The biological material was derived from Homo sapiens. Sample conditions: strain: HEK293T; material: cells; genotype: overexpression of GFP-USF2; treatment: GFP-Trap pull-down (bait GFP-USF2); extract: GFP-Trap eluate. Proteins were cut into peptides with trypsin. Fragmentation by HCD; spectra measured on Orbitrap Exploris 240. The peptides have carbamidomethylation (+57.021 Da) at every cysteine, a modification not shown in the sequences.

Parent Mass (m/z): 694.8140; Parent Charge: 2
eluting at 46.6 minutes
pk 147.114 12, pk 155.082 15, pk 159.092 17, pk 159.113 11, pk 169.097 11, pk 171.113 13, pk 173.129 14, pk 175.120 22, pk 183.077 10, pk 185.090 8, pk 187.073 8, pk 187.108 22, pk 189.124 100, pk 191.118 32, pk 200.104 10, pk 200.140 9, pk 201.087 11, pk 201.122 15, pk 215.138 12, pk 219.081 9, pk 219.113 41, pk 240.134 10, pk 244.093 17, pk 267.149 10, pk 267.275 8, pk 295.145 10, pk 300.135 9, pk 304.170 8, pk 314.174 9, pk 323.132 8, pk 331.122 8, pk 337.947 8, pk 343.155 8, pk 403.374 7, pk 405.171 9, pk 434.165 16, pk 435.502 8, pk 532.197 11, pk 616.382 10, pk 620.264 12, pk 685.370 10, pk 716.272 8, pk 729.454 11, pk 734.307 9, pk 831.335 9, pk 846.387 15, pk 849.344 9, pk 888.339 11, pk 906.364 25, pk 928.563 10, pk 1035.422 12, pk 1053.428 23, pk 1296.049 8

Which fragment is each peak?
y2 189.124, b9 906.364, b10 1053.428, b2 187.108, int(NDGF) 434.165, y2-H2O 171.113, b6 620.264, b10-H2O 1035.422, b2-H2O 169.097, b9-H2O 888.339, a2 159.113, b8-H2O 831.335, b7 734.307, b8 849.344, b3-H2O 300.135

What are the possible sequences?
VSMSSQNDGFFAV, confident, 99%

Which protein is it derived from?
Unconventional myosin-Ib (MYO1B, O43795), residues 1037 to 1049.

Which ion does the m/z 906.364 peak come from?
The m/z 906.364 peak is b9, meaning the first 9 residues (VSMSSQNDG), charge 1+.